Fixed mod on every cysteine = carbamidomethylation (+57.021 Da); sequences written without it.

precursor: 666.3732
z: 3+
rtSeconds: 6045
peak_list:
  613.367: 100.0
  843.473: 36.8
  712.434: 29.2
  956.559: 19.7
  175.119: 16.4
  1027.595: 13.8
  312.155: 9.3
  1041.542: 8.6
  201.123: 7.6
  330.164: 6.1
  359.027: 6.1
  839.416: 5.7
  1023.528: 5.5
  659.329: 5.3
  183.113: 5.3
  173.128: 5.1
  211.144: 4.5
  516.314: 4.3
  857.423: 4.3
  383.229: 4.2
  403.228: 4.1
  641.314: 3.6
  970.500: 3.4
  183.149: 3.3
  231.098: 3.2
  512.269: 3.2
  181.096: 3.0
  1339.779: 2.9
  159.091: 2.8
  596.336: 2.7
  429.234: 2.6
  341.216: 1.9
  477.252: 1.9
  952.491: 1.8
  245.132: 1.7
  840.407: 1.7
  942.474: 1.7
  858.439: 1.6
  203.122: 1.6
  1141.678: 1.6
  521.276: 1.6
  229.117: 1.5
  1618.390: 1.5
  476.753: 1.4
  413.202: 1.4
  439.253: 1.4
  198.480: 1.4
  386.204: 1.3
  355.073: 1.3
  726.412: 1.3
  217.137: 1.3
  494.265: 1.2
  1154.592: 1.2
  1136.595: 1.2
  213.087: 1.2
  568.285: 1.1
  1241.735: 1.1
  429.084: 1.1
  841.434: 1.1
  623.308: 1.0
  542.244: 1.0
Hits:
#1 VTEVTEPTLALMVPLLDR (99%)
Mods: none
Elemental formula: C89H153N21O28S
Calculated monoisotopic mass: 1996.0915 Da
Precursor error: +3.2 ppm
Share of listed intensity explained: 88%
Bond coverage: 14 of 17
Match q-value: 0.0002
From protein: Elongation factor 3 (SMACR_03040, A0A8S8ZNZ7)
Specificity: one end was not made by the enzyme
Explained peaks:
m/z 173.128: a2
m/z 175.119: y1
m/z 183.113: b2-H2O
m/z 183.149: int PL-CO
m/z 201.123: b2
m/z 211.144: int PL
m/z 213.087: int TE-H2O
m/z 217.137: int LM-CO
m/z 229.117: int EV
m/z 231.098: int TE
m/z 245.132: int LM
m/z 312.155: b3-H2O
m/z 330.164: b3
m/z 383.229: int PTLA
m/z 386.204: y3-NH3
m/z 403.228: y3
m/z 429.234: b4
m/z 439.253: int PLLD
m/z 512.269: b5-H2O
m/z 516.314: y4
m/z 596.336: y5-NH3
m/z 613.367: y5
m/z 641.314: b6-H2O
m/z 659.329: b6
m/z 712.434: y6
m/z 839.416: b8-H2O
m/z 843.473: y7
m/z 857.423: b8
m/z 952.491: b9-H2O
m/z 956.559: y8
m/z 970.500: b9
m/z 1023.528: b10-H2O
m/z 1027.595: y9
m/z 1041.542: b10
m/z 1241.735: y11

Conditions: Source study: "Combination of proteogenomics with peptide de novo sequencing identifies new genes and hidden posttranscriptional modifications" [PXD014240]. The sample derives from Sordaria macrospora. The sample: strain: R19027 (wild type); genotype: wild type; genome: PRJNA391581; material: mycelium; time: 7 days; medium: BMM liquid medium; method: trypsin digestion, pH 8. Digestion protease: trypsin.